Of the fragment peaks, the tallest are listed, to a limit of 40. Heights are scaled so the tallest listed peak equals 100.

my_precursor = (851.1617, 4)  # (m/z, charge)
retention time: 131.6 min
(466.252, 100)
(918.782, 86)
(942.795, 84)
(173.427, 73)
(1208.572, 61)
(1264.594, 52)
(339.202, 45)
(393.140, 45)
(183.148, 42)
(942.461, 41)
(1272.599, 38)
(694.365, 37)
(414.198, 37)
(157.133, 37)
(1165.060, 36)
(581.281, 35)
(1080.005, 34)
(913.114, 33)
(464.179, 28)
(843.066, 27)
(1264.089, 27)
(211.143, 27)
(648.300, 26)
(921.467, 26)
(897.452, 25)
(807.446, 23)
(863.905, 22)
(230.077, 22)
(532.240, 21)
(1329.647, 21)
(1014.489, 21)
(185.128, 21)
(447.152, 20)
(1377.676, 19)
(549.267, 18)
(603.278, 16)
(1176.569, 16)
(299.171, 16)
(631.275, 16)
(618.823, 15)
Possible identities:
1. ALNDYAPIQSGIMSTIHAYTGDQM(+15.99)ILDGPHR | 98%
Calculated mass: 3400.6180 Da | Bond coverage: 15 of 30 | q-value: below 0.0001
Marked peaks: y4 466.252, y5 581.281, y6 694.365, y7 807.446, y15²⁺ 863.905, y18²⁺ 1014.489, y19²⁺ 1080.005, y21²⁺ 1165.060, y22²⁺ 1208.572, y23²⁺ 1272.599, y25²⁺ 1377.676, y25³⁺ 918.782, b2 185.128, b3 299.171, b4 414.198, b6 648.300, b18²⁺ 942.461, y22-CH4SO²⁺ 1176.569, y23-NH3²⁺ 1264.089, b6-NH3 631.275, a2 157.133, PI-CO internal 183.148, PI internal 211.143, ND internal 230.077, PIQ internal 339.202, NDY internal 393.140, NDYA internal 464.179, y23-NH3²⁺ M+1 1264.594

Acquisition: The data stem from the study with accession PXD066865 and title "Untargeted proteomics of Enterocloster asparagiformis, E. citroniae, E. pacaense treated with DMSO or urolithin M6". Sample details: material: cell lysate; treatment: vehicle (DMSO); time: 4 h. The proteins had been digested by trypsin. These spectra were measured on Orbitrap Fusion.